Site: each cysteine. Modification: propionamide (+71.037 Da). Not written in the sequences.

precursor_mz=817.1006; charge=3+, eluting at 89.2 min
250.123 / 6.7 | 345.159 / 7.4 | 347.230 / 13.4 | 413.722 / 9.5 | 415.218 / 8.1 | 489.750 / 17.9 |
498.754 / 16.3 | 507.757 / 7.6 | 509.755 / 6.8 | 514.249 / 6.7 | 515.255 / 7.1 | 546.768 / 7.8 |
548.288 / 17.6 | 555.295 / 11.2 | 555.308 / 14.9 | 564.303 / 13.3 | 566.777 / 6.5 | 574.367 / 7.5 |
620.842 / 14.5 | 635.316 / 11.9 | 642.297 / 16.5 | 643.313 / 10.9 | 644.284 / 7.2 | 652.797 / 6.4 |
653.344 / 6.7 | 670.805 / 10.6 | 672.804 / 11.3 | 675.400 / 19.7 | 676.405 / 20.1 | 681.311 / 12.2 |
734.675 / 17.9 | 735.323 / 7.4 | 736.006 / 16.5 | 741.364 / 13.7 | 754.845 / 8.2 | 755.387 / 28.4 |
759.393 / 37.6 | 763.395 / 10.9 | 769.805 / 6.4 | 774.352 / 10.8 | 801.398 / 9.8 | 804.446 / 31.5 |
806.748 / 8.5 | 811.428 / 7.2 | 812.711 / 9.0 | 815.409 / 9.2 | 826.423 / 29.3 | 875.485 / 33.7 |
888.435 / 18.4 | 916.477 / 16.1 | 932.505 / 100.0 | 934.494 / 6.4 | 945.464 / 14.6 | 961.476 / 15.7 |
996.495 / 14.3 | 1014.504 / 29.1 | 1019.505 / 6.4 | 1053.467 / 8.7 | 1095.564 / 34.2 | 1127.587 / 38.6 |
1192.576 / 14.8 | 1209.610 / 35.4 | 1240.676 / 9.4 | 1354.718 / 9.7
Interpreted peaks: no ion series assigned
Proposed peptides: no peptide assigned

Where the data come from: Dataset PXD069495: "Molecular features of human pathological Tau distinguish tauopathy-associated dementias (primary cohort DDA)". This one is from Homo sapiens. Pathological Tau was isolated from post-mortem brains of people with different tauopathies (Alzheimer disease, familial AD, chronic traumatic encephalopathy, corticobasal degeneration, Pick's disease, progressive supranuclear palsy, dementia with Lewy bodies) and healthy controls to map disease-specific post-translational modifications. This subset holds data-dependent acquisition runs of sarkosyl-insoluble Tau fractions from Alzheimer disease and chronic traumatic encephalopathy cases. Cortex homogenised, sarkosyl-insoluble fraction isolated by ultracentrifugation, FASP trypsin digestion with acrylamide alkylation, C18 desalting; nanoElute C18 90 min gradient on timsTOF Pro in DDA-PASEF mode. Digestion enzyme: trypsin. Instrument used: timsTOF Pro.